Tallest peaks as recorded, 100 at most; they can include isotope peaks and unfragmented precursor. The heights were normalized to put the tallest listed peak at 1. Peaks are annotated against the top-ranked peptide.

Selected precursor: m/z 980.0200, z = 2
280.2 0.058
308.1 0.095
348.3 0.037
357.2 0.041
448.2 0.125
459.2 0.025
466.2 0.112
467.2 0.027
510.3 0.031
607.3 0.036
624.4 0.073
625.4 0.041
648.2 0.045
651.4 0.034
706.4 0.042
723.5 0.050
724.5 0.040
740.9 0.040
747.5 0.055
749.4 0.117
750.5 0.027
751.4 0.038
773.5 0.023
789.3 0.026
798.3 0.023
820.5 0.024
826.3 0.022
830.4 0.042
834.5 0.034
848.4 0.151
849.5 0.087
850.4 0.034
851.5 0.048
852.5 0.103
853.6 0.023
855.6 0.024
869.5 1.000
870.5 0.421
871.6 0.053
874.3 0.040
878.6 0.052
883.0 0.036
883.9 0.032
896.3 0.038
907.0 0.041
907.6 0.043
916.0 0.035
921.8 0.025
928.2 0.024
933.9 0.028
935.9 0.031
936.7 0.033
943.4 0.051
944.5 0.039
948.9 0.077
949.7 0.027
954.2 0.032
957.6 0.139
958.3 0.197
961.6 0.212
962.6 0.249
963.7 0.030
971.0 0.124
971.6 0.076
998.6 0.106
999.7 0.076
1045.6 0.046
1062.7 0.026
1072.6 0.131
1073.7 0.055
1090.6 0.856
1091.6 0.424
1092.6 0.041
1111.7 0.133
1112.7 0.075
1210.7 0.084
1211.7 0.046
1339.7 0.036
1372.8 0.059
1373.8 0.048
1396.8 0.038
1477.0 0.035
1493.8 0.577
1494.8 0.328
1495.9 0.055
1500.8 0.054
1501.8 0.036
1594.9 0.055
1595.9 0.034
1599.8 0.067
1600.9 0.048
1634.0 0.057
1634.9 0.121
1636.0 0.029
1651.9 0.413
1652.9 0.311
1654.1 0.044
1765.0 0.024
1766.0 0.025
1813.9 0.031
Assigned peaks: {"459.2": "y4", "869.5": "y8", "998.6": "y9 +E", "1111.7": "y10 +L", "1210.7": "y11 +V", "1339.7": "y12 +E", "1396.8": "y13 +G", "1493.8": "y14 +P", "747.5": "y14++", "1594.9": "y15 +T", "1651.9": "y16 +G", "1765.0": "y17 +I", "883.0": "y17++", "308.1": "b2 +[Carbamidomethyl]-HI", "466.2": "b4 +GT", "749.4": "b7 +PGE", "848.4": "b8 +V", "961.6": "b9 +L", "1090.6": "b10 +E", "1372.8": "b13 +PGQ", "1500.8": "b14 +Q", "1599.8": "b15 +V", "851.5": "y8-H2O", "852.5": "y8-NH3", "1634.0": "y16-H2O", "1634.9": "y16-NH3", "448.2": "b4-H2O", "830.4": "b8-H2O", "1072.6": "b10-H2O", "280.2": "a2", "820.5": "a8", "971.0": "precursor-H2O++", "467.2": "b4 isotope", "750.5": "b7 isotope", "849.5": "b8 isotope", "853.6": "y8-NH3 isotope", "870.5": "y8 isotope", "999.7": "y9 isotope", "1073.7": "b10-H2O isotope", "1091.6": "b10 isotope", "1112.7": "y10 isotope", "1211.7": "y11 isotope", "1373.8": "b13 isotope", "1494.8": "y14 isotope", "1501.8": "b14 isotope", "1595.9": "y15 isotope", "1600.9": "b15 isotope", "1636.0": "y16-NH3 isotope", "1652.9": "y16 isotope", "1766.0": "y17 isotope"}
ID: [Carbamidomethyl]-HIGTPGEVLEPGQQVNVK
Certainty: moderate, 65%
Alternative assignments: H[Carbamidomethyl]IGTPGEVLEPGQQVNVK, very weak, 25%
The site of the modification is ambiguous.
Precursor neutral mass: 1958.025 Da

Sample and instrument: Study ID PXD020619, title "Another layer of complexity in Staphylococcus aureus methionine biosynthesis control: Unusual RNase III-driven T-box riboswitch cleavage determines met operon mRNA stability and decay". Origin (species): Staphylococcus aureus subsp. aureus str. Newman. The sample: strain: Newman; material: cells; medium: chemically defined medium without methionine; treatment: methionine addition after methionine deprivation; dose: 10 mM methionine; time: 60 min after methionine addition; method: Orbitrap Elite, label-free. Proteins were subjected to digestion with trypsin. Which fragmentation method? CID. Fragment masses are of low resolution, good to about 0.5 m/z.